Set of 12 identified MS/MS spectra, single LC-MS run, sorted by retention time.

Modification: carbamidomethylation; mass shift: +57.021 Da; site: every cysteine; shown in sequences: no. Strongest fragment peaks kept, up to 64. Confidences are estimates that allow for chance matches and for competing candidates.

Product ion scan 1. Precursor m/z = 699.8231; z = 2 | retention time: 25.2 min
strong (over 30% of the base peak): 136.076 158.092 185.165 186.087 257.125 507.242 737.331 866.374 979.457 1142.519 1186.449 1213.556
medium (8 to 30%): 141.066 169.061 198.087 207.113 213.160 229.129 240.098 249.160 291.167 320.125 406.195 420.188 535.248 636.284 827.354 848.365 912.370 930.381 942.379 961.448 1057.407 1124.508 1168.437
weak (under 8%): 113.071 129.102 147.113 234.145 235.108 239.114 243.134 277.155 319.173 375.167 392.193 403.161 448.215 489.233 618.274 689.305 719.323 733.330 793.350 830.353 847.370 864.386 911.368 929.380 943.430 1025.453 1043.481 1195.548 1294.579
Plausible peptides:
1. NAAYIETETDGSK, confident
Chemical formula: C58H91N15O25
Calculated mass: 1397.6311 Da
Intensity explained: 76%
Source protein: Uncharacterized protein (KIW84_013911, A0A9D5BLN9)
Assignments:
y(9)	979.457
y(8)	866.374
b(2)	186.087
y(10)	1142.519
b(3)	257.125
y(7)	737.331
a(2)	158.092
imm Y	136.076
y(11)	1213.556
y(5)	507.242
y(8)-H2O	848.365
y(3)	291.167
b(2)-NH3	169.061
b(4)	420.188
b(3)-NH3	240.098
y(6)	636.284
y(4)	406.195
int(YI-CO)	249.160
int(AY-CO)	207.113
y(9)-H2O	961.448
y(10)-H2O	1124.508
a(3)	229.129
b(3)-H2O	239.114
y(6)-H2O	618.274
y(1)-H2O	129.102
y(5)-H2O	489.233
y(7)-H2O	719.323
int(AY)	235.108
int(YI)	277.155
y(1)	147.113
b(4)-NH3	403.161
a(4)	392.193
int(IE)	243.134
y(11)-H2O	1195.548
y(2)	234.145

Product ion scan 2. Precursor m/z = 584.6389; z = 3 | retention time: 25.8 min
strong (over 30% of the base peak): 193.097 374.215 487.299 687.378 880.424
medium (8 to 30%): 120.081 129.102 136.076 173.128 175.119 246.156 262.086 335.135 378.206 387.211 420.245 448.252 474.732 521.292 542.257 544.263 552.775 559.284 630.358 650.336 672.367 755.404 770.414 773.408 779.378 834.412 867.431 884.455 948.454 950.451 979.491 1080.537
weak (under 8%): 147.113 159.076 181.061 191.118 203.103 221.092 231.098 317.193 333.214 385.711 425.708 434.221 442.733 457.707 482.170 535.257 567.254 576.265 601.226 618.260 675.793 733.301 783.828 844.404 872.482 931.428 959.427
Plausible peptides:
1. KTSNQLTVTEETSSVK, confident
Chemical formula: C72H126N20O30
Calculated mass: 1750.8949 Da
Intensity explained: 28%
Source protein: NusG-like N-terminal domain-containing protein (KIW84_076627, A0A9D5A1E2)
Assignments:
y(8)	880.424
y(6)	650.336
y(7)	779.378
b(5)	559.284
b(7)-H2O	755.404
y(5)	521.292
y(1)-H2O	129.102
y(9)	979.491
b(7)	773.408
y(10)	1080.537
b(6)	672.367
b(5)-NH3	542.257
y(4)	420.245
b(7)²⁺	387.211
b(7)-H2O²⁺	378.206
y(1)	147.113
b(8)	872.482
y(3)	333.214

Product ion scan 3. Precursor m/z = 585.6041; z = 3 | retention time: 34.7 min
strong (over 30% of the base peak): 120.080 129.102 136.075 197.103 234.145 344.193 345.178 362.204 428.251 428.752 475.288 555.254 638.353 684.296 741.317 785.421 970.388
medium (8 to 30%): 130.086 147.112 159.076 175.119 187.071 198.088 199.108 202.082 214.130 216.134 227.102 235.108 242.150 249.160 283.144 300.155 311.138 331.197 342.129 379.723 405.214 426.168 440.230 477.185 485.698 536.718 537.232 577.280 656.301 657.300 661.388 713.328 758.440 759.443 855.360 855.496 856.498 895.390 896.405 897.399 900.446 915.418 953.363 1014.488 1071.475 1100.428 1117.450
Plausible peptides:
1. GRPEDEGNDFYIQSK, confident
Chemical formula: C75H111N21O28
Calculated mass: 1753.7907 Da
Intensity explained: 71%
Source protein: 3'-5' exonuclease domain-containing protein (KIW84_075412, A0A9D4VTM3)
Assignments:
y(5)	638.353
b(9)	970.388
y(4)	475.288
imm F	120.080
b(5)	555.254
imm Y	136.075
y(1)-H2O	129.102
y(2)	234.145
y(3)	362.204
y(3)-NH3	345.178
b(7)	741.317
y(3)-H2O	344.193
y(6)	785.421
b(2)-NH3	197.103
b(6)	684.296
y(1)	147.112
b(2)	214.130
b(9)-NH3	953.363
y(7)	900.446
y(8)	1014.488
b(8)	855.360
int(EG-CO)	159.076
b(10)	1117.450
y(1)-NH3	130.086
int(FY-CO)	283.144
int(YIQ)	405.214
b(9)²⁺	485.698
int(PED)	342.129
int(PE-CO)	199.108
b(4)	440.230
int(FY)	311.138
b(10)-NH3	1100.428
b(9)-NH3²⁺	477.185
a(6)	656.301
y(2)-H2O	216.134
int(PE)	227.102
int(IQ)	242.150
int(DFY)	426.168
int(EG)	187.071

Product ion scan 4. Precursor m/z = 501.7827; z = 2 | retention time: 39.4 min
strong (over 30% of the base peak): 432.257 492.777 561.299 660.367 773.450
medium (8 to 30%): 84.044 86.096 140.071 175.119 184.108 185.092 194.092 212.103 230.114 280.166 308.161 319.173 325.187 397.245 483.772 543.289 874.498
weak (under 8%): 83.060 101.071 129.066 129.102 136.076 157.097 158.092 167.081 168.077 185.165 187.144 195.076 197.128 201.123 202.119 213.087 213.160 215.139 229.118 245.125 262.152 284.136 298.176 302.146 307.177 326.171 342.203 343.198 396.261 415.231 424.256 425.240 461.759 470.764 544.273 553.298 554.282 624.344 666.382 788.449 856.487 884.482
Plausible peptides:
1. QTLVELGSR, confident
Chemical formula: C42H75N13O15
Calculated mass: 1001.5506 Da
Intensity explained: 81%
Source protein: Magnesium transporter (KIW84_057140, A0A9D4X523)
Assignments:
y(5)	561.299
p-H2O²⁺	492.777
y(7)	773.450
y(6)	660.367
y(4)	432.257
y(3)	319.173
imm L/I	86.096
b(2)-H2O	212.103
y(5)-H2O	543.289
y(8)	874.498
b(3)-H2O	325.187
b(2)	230.114
imm E-H2O	84.044
y(1)	175.119
int(LV-CO)	185.165
b(4)-NH3	425.240
int(VE)	229.118
a(2)	202.119
y(3)-NH3	302.146
b(5)-H2O	553.298
b(4)-H2O	424.256
a(1)	101.071
b(3)-NH3	326.171
int(TL-CO)	187.144
b(2)-NH3	213.087
y(4)-NH3	415.231
y(1)-NH3	158.092
int(LVE)	342.203
b(3)	343.198
int(TL)	215.139
y(2)	262.152
y(5)-NH3	544.273
y(8)-H2O	856.487
int(VE-CO)	201.123
int(LV)	213.160
y(2)-NH3	245.125
int(TL-H2O)	197.128
b(5)-NH3	554.282
b(6)-H2O	666.382

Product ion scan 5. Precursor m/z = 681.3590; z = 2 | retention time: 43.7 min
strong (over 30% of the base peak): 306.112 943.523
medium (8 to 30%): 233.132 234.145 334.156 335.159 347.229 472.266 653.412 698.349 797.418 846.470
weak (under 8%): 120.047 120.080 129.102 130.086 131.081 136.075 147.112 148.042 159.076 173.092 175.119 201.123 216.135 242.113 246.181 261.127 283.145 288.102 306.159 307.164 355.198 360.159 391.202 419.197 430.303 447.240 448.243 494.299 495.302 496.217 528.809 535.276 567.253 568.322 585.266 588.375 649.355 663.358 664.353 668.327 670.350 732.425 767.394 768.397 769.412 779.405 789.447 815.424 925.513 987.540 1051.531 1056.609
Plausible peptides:
1. SAM(ox)LPGGGSGTALVK, confident
Chemical formula: C57H100N16O20S
Calculated mass: 1360.7021 Da
Intensity explained: 58%
Source protein: Uncharacterized protein (KIW84_051591, A0A9D4WMH7)
Assignments:
y(11)	943.523
b(3)	306.112
y(11)²⁺	472.266
y(10)	846.470
int(M(ox)L-CO)	233.132
y(12)	1056.609
y(1)-H2O	129.102
y(1)	147.112
b(4)	419.197
y(11)-H2O	925.513
a(4)	391.202
y(9)	789.447
b(3)-CH4SO	242.113
y(1)-NH3	130.086
int(M(ox)L)	261.127
y(8)	732.425
y(12)²⁺	528.809
b(4)-CH4SO	355.198
y(6)	588.375
y(2)	246.181
b(3)-H2O	288.102
a(2)	131.081
y(4)	430.303
int(TA)	173.092
b(2)	159.076

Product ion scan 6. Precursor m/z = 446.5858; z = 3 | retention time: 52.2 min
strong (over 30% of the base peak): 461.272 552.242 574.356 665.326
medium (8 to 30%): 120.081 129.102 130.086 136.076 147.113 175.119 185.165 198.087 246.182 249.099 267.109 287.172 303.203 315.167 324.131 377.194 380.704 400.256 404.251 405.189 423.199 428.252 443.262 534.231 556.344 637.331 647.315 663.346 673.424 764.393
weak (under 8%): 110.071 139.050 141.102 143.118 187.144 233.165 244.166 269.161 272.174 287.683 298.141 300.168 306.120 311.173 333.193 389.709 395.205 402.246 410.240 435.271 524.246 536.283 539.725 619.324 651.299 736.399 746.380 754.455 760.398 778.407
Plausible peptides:
1. EHGVELVLGTGVK, confident
Chemical formula: C59H100N16O19
Calculated mass: 1336.7351 Da
Intensity explained: 73%
Source protein: monodehydroascorbate reductase (NADH) (KIW84_035069, A0A9D5B5F5)
Assignments:
y(6)	574.356
b(6)	665.326
y(5)	461.272
b(5)	552.242
y(1)-H2O	129.102
b(5)-H2O	534.231
b(7)	764.393
y(1)	147.113
b(4)	423.199
b(2)	267.109
b(6)-H2O	647.315
y(7)	673.424
b(3)	324.131
y(1)-NH3	130.086
b(4)-H2O	405.189
y(4)	404.251
a(6)	637.331
y(3)	303.203
y(5)-H2O	443.262
b(2)-H2O	249.099
y(2)	246.182
y(6)-H2O	556.344
int(GTGV)	315.167
b(3)-H2O	306.120
imm H	110.071
a(7)	736.399
a(4)	395.205
b(7)-H2O	746.380
y(6)²⁺	287.683
a(5)	524.246

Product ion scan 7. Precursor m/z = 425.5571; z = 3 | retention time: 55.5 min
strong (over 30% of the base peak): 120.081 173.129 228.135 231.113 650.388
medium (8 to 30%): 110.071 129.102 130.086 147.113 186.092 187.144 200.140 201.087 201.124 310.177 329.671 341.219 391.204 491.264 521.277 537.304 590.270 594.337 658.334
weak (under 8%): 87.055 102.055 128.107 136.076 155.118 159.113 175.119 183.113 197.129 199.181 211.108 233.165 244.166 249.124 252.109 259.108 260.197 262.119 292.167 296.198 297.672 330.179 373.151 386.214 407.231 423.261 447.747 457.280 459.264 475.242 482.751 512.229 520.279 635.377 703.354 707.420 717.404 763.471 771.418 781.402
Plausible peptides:
1. EFNLLHNM(ox)LK, confident
Chemical formula: C57H91N15O16S
Calculated mass: 1273.6489 Da
Intensity explained: 36%
Source protein: Bifunctional nuclease 1 (KIW84_050521, A0A9D5ACI1)
Assignments:
imm F	120.081
y(5)²⁺	329.671
y(5)	658.334
y(1)	147.113
int(NLL)	341.219
y(1)-H2O	129.102
y(4)	521.277
y(5)-CH4SO	594.337
y(8)-NH3²⁺	491.264
imm H	110.071
y(1)-NH3	130.086
y(5)-CH4SO²⁺	297.672
y(6)	771.418
y(4)-CH4SO	457.280
a(2)	249.124
y(6)-CH4SO	707.420
y(6)²⁺	386.214
a(1)	102.055
b(3)-H2O	373.151
y(2)	260.197
int(LHNM(ox))	512.229
b(2)-H2O	259.108
imm N	87.055
y(3)	407.231
Likely co-fragmented peptide: SLLNIYK, 2+, precursor 425.76. Ions: b(2) 201.124, y(2) 310.177, y(3) 423.261, y(4) 537.304, y(5) 650.388, y(6) 763.471

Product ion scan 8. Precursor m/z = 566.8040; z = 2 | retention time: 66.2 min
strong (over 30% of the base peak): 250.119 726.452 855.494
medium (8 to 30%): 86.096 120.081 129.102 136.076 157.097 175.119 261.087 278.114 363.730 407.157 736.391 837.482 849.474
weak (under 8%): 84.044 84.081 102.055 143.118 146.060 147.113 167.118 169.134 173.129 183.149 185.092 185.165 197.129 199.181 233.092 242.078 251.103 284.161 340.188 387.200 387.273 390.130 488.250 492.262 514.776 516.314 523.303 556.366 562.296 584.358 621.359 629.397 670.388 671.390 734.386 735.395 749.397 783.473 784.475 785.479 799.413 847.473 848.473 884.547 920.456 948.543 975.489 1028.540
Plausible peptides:
1. NYEPLELVR, confident
Chemical formula: C51H81N13O16
Calculated mass: 1131.5924 Da
Intensity explained: 57%
Assignments:
y(6)	726.452
a(2)	250.119
y(7)	855.494
imm Y	136.076
b(2)	278.114
b(3)	407.157
y(1)	175.119
y(6)²⁺	363.730
b(2)-NH3	261.087
y(7)-H2O	837.482
imm L/I	86.096
y(4)	516.314
y(3)	387.273
y(5)	629.397
b(3)-NH3	390.130
imm E-H2O	84.044
imm E	102.055
int(EPL)	340.188

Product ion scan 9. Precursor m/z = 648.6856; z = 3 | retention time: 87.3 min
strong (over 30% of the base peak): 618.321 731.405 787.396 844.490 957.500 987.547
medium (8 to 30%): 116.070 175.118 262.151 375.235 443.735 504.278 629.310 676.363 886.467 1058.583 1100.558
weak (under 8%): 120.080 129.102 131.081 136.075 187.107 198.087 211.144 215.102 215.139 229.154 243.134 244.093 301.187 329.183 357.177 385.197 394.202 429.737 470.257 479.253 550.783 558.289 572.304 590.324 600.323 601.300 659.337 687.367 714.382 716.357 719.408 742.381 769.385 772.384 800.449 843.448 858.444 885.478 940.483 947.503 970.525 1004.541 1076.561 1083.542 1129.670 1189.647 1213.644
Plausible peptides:
1. ASALKDSQVAEILNEISR, probable
Chemical formula: C82H142N24O30
Calculated mass: 1943.0324 Da
Intensity explained: 44%
Assignments:
y(6)	731.405
y(5)	618.321
y(7)	844.490
b(11)	1100.558
y(4)	504.278
y(3)	375.235
y(1)	175.118
y(2)	262.151
int(LNE)	357.177
y(6)-NH3	714.382
y(5)-NH3	601.300
int(EI-CO)	215.139
b(11)²⁺	550.783
b(12)	1213.644
int(NE)	244.093
int(EI)	243.134
a(2)	131.081

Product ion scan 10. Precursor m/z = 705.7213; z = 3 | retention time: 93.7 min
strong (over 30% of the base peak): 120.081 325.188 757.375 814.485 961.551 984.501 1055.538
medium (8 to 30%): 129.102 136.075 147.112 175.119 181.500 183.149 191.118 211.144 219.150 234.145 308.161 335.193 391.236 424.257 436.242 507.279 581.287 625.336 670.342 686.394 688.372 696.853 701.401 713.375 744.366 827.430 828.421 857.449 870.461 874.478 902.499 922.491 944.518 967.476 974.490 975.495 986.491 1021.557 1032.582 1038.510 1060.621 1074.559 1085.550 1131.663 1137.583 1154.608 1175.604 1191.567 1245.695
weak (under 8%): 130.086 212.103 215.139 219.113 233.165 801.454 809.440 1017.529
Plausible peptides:
1. KPITFNLFVANLSYATTSK, confident
Chemical formula: C99H155N23O28
Calculated mass: 2114.1412 Da
Intensity explained: 60%
Source protein: RRM domain-containing protein (KIW84_051668, A0A9D4WMP7)
Assignments:
imm F	120.081
b(7)	814.485
y(7)	757.375
b(8)	961.551
y(10)	1055.538
y(9)	984.501
y(6)	670.342
y(1)-H2O	129.102
b(6)	701.401
y(8)	870.461
y(10)-NH3	1038.510
y(11)	1154.608
int(PI-CO)	183.149
b(9)	1060.621
y(5)	507.279
y(4)	436.242
imm Y	136.075
y(1)	147.112
b(10)	1131.663
y(3)	335.193
b(11)	1245.695
int(PI)	211.144
y(11)-NH3	1137.583
y(2)	234.145
b(8)-NH3	944.518
y(9)-NH3	967.476
y(1)-NH3	130.086
int(IT)	215.139
Likely co-fragmented peptide: NPIVELYM(ox)SLSK, 2+, precursor 705.37. Ions: b(2) 212.103, b(3) 325.188, b(4) 424.257, y(6) 744.366, y(7) 857.449, y(8) 986.491, y(9) 1085.550

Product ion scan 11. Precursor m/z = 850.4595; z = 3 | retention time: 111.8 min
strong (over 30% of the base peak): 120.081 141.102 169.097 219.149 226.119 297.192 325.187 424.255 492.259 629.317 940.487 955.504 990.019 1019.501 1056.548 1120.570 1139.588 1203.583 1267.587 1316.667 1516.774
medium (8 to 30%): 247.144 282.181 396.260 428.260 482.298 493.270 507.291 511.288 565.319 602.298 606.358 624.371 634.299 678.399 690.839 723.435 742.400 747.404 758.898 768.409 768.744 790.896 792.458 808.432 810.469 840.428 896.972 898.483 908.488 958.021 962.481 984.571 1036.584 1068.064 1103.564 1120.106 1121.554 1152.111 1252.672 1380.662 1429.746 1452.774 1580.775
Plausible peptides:
1. VFPAGVVSLVSLIM(ox)TGGYLHGIM(ox)R, confident
Chemical formula: C116H189N29O31S2
Calculated mass: 2548.3546 Da
Intensity explained: 68%
Assignments:
int(PAGV)	325.187
a(2)	219.149
int(PAG)	226.119
imm F	120.081
y(11)-CH4SO	1203.583
int(PAGVV)	424.255
y(9)	1019.501
y(5)	629.317
y(11)	1267.587
y(4)	492.259
y(12)-CH4SO	1316.667
y(10)-CH4SO	1056.548
y(9)-CH4SO	955.504
y(17)²⁺	940.487
y(18)²⁺	990.019
y(14)²⁺	790.896
y(18)-CH4SO²⁺	958.021
y(17)-CH4SO²⁺	908.488
y(12)	1380.662
b(2)	247.144
y(6)	742.400
y(5)-CH4SO	565.319
y(22)³⁺ isotope	768.744
y(4)-CH4SO	428.260
y(15)²⁺	840.428
y(20)²⁺	1068.064
y(14)	1580.775
int(PAGVVS)	511.288
y(6)-CH4SO	678.399
y(11)²⁺	634.299
y(15)-CH4SO²⁺	808.432
y(14)-CH4SO²⁺	758.898
y(22)²⁺	1152.111
y(8)	962.481
y(12)²⁺	690.839
y(16)²⁺	896.972
y(22)-CH4SO²⁺	1120.106
y(13)-CH4SO	1429.746
y(22)³⁺	768.409
y(11)-CH4SO²⁺	602.298
y(8)-CH4SO	898.483

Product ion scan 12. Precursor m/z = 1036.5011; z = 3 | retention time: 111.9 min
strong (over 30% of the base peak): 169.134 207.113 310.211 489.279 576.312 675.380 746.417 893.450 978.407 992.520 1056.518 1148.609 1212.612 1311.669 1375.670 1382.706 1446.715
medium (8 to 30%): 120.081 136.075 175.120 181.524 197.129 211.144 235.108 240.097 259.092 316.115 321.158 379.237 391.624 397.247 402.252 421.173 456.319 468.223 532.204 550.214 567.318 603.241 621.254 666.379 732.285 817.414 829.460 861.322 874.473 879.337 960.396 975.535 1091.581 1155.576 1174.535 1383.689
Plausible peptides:
1. SFADEAEEVPVLSTSVAYGVYM(ox)AVSSNLR, confident
Chemical formula: C136H211N33O48S
Calculated mass: 3106.4805 Da
Intensity explained: 87%
Source protein: Protein RETICULATA-RELATED 4 (KIW84_074924, A0A9D5A168)
Assignments:
y(11)	1212.612
y(11)-CH4SO	1148.609
y(5)	576.312
b(9)	978.407
y(9)	1056.518
y(7)	746.417
y(12)-CH4SO	1311.669
y(9)-CH4SO	992.520
y(12)	1375.670
a(2)	207.113
y(4)	489.279
y(13)-CH4SO	1382.706
y(6)	675.380
int(PVL)	310.211
y(8)	893.450
y(13)	1446.715
int(VP-CO)	169.134
y(8)-CH4SO	829.460
b(8)	879.337
b(5)-H2O	532.204
int(VP)	197.129
b(9)-H2O	960.396
y(10)-CH4SO	1091.581
y(10)	1155.576
b(6)	621.254
b(4)	421.173
b(2)	235.108
y(1)	175.120
int(PVLS)	397.247
imm Y	136.075
b(8)-H2O	861.322
b(6)-H2O	603.241
b(7)-H2O	732.285
int(ADE)	316.115
imm F	120.081
b(11)	1174.535
int(EE)	259.092
y(3)	402.252
b(5)	550.214

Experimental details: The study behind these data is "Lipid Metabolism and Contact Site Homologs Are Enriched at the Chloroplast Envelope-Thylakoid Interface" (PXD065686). Source species: Lathyrus oleraceus. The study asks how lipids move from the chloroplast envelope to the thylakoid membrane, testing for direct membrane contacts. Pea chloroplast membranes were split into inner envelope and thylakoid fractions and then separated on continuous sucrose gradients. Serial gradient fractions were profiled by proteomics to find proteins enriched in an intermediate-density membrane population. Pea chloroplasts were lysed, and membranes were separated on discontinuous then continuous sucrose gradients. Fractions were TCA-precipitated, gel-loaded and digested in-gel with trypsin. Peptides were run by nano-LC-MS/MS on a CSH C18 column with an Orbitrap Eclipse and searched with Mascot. Conditions of this sample: material: chloroplast membrane fraction; extract: sucrose gradient membrane fraction, in-gel tryptic digest. Digest: trypsin. MS instrument: Orbitrap Eclipse.